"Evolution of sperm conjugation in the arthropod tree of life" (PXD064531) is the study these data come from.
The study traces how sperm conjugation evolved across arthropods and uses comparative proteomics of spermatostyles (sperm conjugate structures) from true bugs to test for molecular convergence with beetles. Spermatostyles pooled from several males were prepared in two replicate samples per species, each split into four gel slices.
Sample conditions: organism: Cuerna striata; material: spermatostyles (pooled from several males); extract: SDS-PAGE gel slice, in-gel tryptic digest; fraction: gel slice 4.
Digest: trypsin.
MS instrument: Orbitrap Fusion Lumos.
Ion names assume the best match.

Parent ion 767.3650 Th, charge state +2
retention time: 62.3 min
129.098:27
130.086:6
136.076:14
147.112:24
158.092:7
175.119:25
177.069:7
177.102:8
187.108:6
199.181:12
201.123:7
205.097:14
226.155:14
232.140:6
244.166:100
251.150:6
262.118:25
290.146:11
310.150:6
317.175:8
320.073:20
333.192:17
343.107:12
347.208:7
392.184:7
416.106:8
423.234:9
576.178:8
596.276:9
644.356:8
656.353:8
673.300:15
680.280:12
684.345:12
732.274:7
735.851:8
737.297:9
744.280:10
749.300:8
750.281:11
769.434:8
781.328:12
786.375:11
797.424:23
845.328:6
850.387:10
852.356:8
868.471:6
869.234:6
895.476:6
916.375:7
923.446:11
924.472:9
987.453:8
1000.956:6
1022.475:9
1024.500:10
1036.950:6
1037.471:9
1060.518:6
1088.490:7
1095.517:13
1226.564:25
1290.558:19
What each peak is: {"y1": 147.112, "y2": 244.166, "y6": 737.297, "y7": 850.387, "y8": 987.453, "y9": 1088.490, "b2": 205.097, "b3": 262.118, "b7": 684.345, "b8": 797.424, "b9": 868.471, "b12": 1290.558, "y1-NH3": 130.086, "y2-H2O": 226.155, "y6-CH4SO": 673.300, "y8-CH4SO": 923.446, "b12-CH4SO": 1226.564, "a2": 177.102, "a7": 656.353, "a8": 769.434, "ATH internal": 310.150, "IATH internal": 423.234}
Sequence: GFGIATHLAM[+15.9949]C[+57.0215]DPK
Est. probability: 0.99
Mods: oxidation on M10 and carbamidomethylation on C11 | Precursor mass error: +2.5 ppm | Explained intensity: 47% | Bond coverage: 9 of 13 | From protein: Uncharacterized protein (g.4972, A0A1B6FLB9) | Protein positions: 33-46